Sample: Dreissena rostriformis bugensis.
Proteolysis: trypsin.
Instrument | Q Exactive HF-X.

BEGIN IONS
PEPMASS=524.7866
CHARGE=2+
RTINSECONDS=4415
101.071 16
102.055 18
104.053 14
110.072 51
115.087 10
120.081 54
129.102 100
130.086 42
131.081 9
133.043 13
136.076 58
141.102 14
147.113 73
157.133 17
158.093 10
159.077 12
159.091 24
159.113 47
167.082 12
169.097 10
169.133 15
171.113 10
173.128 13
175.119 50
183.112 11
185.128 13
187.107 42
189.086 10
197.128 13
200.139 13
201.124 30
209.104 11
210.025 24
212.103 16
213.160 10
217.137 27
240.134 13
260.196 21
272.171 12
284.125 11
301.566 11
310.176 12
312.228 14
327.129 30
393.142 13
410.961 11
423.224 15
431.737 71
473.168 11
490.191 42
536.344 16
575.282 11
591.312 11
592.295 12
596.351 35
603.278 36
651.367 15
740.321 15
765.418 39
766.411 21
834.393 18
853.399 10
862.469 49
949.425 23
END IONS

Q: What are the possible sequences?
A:
* VSPNDYIIK (confident, 99%)

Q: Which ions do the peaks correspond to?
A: 129.102 -> y1-18, 147.113 -> y1, 431.737 -> y7^2, 136.076 -> imm(Y), 862.469 -> y7, 159.113 -> a2, 130.086 -> y1-17, 187.107 -> b2, 490.191 -> internal PNDY, 765.418 -> y6, 603.278 -> internal PNDYI, 327.129 -> internal PND, 260.196 -> y2, 536.344 -> y4, 651.367 -> y5, 423.224 -> y7-17^2, 393.142 -> internal NDY, 169.097 -> b2-18

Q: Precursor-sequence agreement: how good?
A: Calculated m/z: 524.7873; error: -1.3 ppm.

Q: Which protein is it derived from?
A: Outer dynein arm-docking complex subunit 4 (DPMN_074632, A0A9D3YFQ9, Dreissena polymorpha), residues 265 to 273.